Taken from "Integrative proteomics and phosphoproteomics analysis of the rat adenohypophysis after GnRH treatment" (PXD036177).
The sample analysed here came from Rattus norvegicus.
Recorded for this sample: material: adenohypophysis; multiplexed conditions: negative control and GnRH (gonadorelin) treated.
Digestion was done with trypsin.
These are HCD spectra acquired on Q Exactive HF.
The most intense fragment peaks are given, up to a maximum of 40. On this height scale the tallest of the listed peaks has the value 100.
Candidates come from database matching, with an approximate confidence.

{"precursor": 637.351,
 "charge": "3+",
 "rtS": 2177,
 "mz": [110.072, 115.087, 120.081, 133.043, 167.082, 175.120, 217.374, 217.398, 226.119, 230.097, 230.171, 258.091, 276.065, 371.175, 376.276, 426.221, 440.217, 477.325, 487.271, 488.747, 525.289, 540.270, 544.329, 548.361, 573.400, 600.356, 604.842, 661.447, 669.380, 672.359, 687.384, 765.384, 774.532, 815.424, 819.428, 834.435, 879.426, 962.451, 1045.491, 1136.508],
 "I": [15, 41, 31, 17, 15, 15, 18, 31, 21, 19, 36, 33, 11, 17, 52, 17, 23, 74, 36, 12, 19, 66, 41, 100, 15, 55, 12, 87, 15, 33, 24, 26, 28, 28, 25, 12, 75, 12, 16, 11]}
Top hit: (tmt)-YM(ox)PQNPC(cam)IIATK(tmt) 99%
PTMs: a TMT 6/10/11-plex tag on the N-terminus, oxidation on M2, carbamidomethylation on C7 and a TMT 6/10/11-plex tag on K12 | Chemical formula: C79[13C]8H142N18[15N]2O23S2 | Backbone bonds with an ion: 8 of 11 | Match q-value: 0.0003 | Measured neutral mass: 1909.031 Da | Stretches of unproven order: Y1-M2, P3-Q4, P6-C7
Assignments:
mz,ion
548.361,y3
661.447,y4
879.426,b5
477.325,y2
540.270,b2
376.276,y1
230.171,intact tag
258.091,int(PC(cam))
815.424,b5-CH4SO
774.532,y5
765.384,b4
226.119,int(PQ)
230.097,int(PC(cam)-CO)
371.175,int(PC(cam)I)
133.043,imm. C(cam)
1136.508,b7